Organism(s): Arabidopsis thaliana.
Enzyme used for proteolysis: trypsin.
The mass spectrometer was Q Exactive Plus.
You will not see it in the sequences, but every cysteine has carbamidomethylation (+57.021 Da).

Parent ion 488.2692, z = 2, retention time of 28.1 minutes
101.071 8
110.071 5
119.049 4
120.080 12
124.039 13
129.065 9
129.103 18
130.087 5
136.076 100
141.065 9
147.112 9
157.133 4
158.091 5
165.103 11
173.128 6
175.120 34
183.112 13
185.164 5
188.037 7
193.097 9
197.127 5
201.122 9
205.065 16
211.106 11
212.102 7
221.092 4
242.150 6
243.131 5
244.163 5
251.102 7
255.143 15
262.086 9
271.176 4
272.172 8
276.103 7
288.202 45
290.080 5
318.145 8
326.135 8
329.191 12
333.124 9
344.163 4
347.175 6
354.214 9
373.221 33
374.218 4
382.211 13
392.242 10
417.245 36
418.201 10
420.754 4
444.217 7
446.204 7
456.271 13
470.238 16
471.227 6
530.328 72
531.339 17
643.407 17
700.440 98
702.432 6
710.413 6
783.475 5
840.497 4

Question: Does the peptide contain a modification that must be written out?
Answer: Yes, it has oxidation on M3.

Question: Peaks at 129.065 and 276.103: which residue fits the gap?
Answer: gap=147.038; residue=methionine (M) with oxidation; residue mass=147.035

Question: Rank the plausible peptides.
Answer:
* AGM[Oxidation]GLIELR | 99%

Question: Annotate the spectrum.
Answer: 101.071 [a2], 129.065 [b2], 158.091 [y1-NH3], 175.120 [y1], 212.102 [b3-CH4SO], 262.086 [int(GM[Oxidation]G)], 271.176 [y2-NH3], 276.103 [b3], 288.202 [y2], 318.145 [int(M[Oxidation]GL)], 333.124 [b4], 417.245 [y3], 446.204 [b5], 456.271 [parent-CH4SO(2+)], 530.328 [y4], 643.407 [y5], 700.440 [y6], 783.475 [y7-CH4SO], 840.497 [y8-CH4SO]